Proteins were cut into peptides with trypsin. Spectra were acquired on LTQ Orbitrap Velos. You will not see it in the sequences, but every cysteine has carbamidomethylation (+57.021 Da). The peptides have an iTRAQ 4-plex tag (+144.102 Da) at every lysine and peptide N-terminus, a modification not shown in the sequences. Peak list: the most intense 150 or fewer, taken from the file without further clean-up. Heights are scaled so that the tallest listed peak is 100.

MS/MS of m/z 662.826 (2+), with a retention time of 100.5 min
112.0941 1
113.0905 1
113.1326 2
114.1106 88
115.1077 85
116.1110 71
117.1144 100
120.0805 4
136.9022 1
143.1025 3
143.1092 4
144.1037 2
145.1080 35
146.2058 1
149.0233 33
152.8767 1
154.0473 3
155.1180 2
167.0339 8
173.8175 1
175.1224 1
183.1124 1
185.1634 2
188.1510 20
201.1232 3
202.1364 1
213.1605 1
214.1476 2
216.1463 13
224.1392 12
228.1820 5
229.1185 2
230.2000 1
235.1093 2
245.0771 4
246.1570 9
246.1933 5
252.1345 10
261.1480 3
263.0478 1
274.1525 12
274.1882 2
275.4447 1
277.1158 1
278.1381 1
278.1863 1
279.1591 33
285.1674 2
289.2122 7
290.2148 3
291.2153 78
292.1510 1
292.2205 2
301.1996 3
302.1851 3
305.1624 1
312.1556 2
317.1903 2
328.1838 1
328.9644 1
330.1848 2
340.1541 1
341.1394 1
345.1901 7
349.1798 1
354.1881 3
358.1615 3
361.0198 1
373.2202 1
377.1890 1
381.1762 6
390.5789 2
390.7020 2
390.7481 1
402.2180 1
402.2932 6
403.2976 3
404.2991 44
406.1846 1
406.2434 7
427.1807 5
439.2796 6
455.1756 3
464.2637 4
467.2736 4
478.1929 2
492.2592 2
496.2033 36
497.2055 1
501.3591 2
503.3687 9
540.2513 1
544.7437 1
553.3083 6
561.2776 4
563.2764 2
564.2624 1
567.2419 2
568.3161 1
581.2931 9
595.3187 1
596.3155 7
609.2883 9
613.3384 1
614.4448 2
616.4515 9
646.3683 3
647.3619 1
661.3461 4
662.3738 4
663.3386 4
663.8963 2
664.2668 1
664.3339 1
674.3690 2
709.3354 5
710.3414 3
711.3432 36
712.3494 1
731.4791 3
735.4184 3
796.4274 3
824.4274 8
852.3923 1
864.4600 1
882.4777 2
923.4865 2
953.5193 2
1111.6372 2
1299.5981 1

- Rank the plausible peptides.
  #1 EAFS[Phospho]LFDK: very strong, 99%

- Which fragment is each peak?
  114.1106 = reporter ion, 115.1077 = reporter ion, 116.1110 = reporter ion, 117.1144 = reporter ion, 120.0805 = immonium F, 145.1080 = whole tag, 246.1570 = a1, 274.1525 = b1, 274.1882 = y1-17, 291.2153 = y1, 292.2205 = y1+i, 345.1901 = b2, 406.2434 = y2, 464.2637 = a3, 492.2592 = b3, 553.3083 = y3, 561.2776 = b4-98, 674.3690 = b5-98, 735.4184 = y5-98, 953.5193 = y7-98

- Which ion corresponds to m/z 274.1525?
  m/z 274.1525 corresponds to b1, i.e. the first residue (E), charge 1+.